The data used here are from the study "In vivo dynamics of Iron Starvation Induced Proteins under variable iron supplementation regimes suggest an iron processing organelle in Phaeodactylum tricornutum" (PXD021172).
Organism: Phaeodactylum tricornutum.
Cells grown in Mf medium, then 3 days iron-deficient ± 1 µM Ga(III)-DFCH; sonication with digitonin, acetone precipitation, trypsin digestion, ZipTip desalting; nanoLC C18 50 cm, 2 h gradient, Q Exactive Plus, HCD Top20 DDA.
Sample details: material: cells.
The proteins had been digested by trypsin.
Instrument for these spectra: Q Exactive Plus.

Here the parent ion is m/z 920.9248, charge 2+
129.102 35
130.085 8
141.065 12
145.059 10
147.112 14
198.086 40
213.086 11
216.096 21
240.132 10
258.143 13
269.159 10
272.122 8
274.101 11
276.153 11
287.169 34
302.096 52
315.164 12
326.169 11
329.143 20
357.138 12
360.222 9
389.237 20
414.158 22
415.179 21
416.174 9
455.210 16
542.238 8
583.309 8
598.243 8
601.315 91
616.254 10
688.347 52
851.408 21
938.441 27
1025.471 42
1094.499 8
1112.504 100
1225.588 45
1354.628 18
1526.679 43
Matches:
  ASGVD[Carbamidomethyl]ELSSSYSPDLEK | good
Molecular formula: C77H121N19O33; Precursor error: -1.3 ppm; Cleavages seen: 13 of 16; Residues the ladder does not order: A1-G3, P13-D14
What each peak is:
ion	m/z
y10	1112.504
y5	601.315
int D[Carbamidomethyl]E	302.096
y6	688.347
y11	1225.588
y13	1526.679
y9	1025.471
b3-H2O	198.086
y1-H2O	129.102
a4	287.169
y8	938.441
b3	216.096
y7	851.408
int D[Carbamidomethyl]EL	415.179
int GVD[Carbamidomethyl]	329.143
y3	389.237
y12	1354.628
int PDLE	455.210
y1	147.112
y2-H2O	258.143
b2-H2O	141.065
b4	315.164
int PD	213.086
int D[Carbamidomethyl]E-CO	274.101
y2	276.153
int PDL	326.169
int SG	145.059
b6	616.254
int SGVD[Carbamidomethyl]	416.174
y1-NH3	130.085
int VD[Carbamidomethyl]	272.122
y10-H2O	1094.499
b6-H2O	598.243
y5-H2O	583.309